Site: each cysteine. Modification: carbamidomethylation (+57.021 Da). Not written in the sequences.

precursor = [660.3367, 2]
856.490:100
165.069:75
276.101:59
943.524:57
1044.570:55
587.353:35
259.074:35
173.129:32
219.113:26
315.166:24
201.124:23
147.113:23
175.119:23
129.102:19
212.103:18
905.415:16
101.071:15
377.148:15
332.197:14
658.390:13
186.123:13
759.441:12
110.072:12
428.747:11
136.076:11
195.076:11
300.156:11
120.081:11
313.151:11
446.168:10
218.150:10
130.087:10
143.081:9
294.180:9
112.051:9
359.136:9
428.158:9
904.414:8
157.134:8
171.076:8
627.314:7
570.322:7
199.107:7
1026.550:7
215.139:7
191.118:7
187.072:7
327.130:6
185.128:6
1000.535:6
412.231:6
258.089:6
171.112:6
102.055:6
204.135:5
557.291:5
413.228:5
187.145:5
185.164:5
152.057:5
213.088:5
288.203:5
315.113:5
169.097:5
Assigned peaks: y1+ +R 175.119; y2+ +L 288.203; y5+ +PTT 587.353; y6+ +A 658.390; y7+ +T 759.441; y8+ +P 856.490; y8++ 428.747; y9+ +S 943.524; y10+ +T 1044.570; b2+ +M(ox)Q 276.101; b3+ +T 377.148; y5-NH3+ 570.322; y10-H2O+ 1026.550; b2-CH4SO+ 212.103; b2-H2O+ 258.089; b2-NH3+ 259.074; b3-CH4SO+ 313.151; b3-H2O+ 359.136; b4-H2O+ 446.168; int(AP) 169.097; int(PT-CO) 171.112; int(TL-CO) 187.145; int(PT) 199.107; int(TL) 215.139; int(PTT) 300.156; Imm-Q 101.071
Rank 1: M(ox)QTSPTAPTTLR (confidence 99%)
PTMs: oxidation on M1 | Formula: C54H94N16O20S | Calculated monoisotopic mass: 1318.6551 Da | Error: +2.8 ppm | Cleavages seen: 8 of 11

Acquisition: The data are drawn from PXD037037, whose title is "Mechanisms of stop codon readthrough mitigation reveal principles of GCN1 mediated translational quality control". The study's record names Caenorhabditis elegans and Homo sapiens. The enzyme used for digestion was trypsin. Instrument: Q Exactive HF, HCD.